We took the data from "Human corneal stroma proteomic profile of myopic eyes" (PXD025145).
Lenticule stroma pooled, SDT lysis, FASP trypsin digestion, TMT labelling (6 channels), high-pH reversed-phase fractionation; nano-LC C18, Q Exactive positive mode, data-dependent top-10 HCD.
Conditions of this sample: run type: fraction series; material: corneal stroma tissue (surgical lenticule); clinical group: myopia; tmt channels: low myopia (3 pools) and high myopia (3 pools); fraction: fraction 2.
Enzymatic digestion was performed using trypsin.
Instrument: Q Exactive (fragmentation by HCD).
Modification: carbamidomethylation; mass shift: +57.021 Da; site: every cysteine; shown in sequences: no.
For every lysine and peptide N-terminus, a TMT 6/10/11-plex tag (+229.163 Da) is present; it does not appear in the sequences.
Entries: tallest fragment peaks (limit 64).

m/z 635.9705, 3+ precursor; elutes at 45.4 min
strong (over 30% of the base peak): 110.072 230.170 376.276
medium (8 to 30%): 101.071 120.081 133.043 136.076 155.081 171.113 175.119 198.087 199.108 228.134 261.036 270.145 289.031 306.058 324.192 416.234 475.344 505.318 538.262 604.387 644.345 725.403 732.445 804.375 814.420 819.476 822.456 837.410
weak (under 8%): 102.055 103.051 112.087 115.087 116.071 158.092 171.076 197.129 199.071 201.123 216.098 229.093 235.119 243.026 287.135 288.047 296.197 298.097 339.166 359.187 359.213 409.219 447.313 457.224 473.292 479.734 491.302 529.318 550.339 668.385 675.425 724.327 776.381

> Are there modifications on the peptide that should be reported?
No.

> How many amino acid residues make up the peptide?
It has 14 residues.

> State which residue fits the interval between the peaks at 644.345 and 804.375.
Spacing 160.030 -> cysteine (C) with carbamidomethylation, residue mass 160.031.

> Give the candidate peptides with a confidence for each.
#1 GELDCHQLADSFRE, 99%

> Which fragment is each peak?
{"imm(H)": 110.072, "tag ion": 230.170, "b4+": 644.345, "imm(F)": 120.081, "imm(Q)": 101.071, "imm(C(cam))": 133.043, "y4+": 538.262, "b5+": 804.375, "b2+": 416.234, "y7+": 837.410, "a5+": 776.381, "imm(E)": 102.055, "b3+": 529.318, "y6+": 724.327, "y2-NH3+": 287.135, "imm(R-NH3)": 112.087}

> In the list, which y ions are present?
y4, y6 and y7.

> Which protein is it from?
Insulin-like growth factor-binding protein 4 (IGFBP4, P22692), residues 245 to 258.